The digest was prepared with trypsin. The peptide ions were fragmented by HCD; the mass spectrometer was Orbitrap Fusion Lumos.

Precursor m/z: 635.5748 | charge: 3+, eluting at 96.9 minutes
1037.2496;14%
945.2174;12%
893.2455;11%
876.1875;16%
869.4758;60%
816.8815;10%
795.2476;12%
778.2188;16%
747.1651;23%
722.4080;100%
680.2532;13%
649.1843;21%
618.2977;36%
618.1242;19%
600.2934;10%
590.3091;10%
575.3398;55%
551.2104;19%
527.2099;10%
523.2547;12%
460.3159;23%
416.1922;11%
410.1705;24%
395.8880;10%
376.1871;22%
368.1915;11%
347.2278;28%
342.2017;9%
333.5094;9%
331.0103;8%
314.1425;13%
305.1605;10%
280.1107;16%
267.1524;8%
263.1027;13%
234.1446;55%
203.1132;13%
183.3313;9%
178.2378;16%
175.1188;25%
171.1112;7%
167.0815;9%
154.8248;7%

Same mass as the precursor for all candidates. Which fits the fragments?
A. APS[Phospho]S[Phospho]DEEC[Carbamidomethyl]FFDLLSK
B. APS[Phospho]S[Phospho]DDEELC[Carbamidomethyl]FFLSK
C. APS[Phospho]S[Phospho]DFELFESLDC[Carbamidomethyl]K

The answer is A, APS[Phospho]S[Phospho]DEEC[Carbamidomethyl]FFDLLSK. Count of matched b and y ions: 8 for A, 3 for B and 1 for C.

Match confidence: confident
Matched peaks:
234.1446,y2
263.1027,int FD
342.2017,int DLL
347.2278,y3
376.1871,int FDL
410.1705,int FFD
460.3159,y4
523.2547,int FFDL
575.3398,y5
618.1242,b5
649.1843,b6-H3PO4
722.4080,y6
747.1651,b6
869.4758,y7